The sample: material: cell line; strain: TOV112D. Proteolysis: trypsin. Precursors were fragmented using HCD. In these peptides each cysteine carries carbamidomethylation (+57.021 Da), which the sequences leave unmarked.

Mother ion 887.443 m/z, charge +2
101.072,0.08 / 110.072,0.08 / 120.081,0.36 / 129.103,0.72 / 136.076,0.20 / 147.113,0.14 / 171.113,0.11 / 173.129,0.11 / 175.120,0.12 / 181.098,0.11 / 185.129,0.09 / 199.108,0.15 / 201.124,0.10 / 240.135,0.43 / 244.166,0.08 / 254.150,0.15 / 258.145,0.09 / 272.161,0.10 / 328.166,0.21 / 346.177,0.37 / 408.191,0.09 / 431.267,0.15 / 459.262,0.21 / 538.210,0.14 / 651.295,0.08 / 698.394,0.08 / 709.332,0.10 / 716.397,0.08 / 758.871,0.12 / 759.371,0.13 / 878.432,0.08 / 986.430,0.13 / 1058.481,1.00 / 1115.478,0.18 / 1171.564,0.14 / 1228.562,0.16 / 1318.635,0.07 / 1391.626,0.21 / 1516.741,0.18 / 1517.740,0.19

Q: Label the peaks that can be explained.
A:
y8 1058.481
y1-H2O 129.103
b2-H2O 240.135
PTF internal 346.177
immonium F 120.081
PTF-H2O internal 328.166
PTFI internal 459.262
immonium Y 136.076
y12 isotope 1517.740
y12 1516.741
PT internal 199.108
y4 538.210
y1 147.113
y9 1171.564
y12++ isotope 759.371
y12++ 758.871
PT-H2O internal 181.098
PT-CO internal 171.113
b2 258.145
PYF internal 408.191
b6-H2O 698.394
b6 716.397
y5 651.295
parent-H2O++ 878.432
y10 1318.635

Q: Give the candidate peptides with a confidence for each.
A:
#1 EKPTFIPYFICACK	high, 99%

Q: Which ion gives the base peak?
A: m/z 1058.481 = y8; the last 8 residues (PYFICACK), charge 1+.